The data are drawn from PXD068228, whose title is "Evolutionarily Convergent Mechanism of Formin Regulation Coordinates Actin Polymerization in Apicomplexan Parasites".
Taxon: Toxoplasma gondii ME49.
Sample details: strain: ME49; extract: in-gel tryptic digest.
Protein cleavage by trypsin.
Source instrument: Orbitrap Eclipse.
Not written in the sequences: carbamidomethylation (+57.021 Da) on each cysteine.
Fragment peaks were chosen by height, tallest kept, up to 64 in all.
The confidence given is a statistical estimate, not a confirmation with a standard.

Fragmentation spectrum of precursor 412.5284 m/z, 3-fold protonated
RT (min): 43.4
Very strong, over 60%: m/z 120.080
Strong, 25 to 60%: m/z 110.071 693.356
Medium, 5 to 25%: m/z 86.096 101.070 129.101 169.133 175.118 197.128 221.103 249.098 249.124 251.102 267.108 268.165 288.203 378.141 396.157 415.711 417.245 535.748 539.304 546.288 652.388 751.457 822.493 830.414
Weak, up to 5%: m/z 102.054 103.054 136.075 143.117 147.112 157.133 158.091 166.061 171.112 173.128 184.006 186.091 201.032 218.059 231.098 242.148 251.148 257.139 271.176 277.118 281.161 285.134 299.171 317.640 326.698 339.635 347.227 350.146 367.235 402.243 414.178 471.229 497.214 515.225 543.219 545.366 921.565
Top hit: FEEHFEELR
Assignment confidence: confident, 99%
Elemental formula: C56H78N14O18
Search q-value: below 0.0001
Protein match: Peptidase M16 inactive domain-containing protein (TGME49_227948, S8G6E0)
Protein's organism: Toxoplasma gondii
Residues the ladder does not order: F1-E2
Annotated peaks:
Imm-L/I	86.096
Imm-E	102.054
Imm-H	110.071
Imm-F	120.080
y1-17	158.091
y1	175.118
int(EH-18)	249.098
a2	249.124
int(HF-28)	257.139
int(EH)	267.108
y2-17	271.176
b2	277.118
int(HF)	285.134
y2	288.203
y6(2+)	415.711
y3	417.245
y7-18(2+)	471.229
a4	515.225
y8-18(2+)	535.748
b4	543.219
y4	546.288
y5	693.356
y6	830.414
Probable second peptide in the scan: GCPVAVLHNLR/3 at m/z 412.56, with b2 218.059, y3 402.243, b4 414.178, y4 539.304, y5 652.388, y6 751.457, y7 822.493, y8 921.565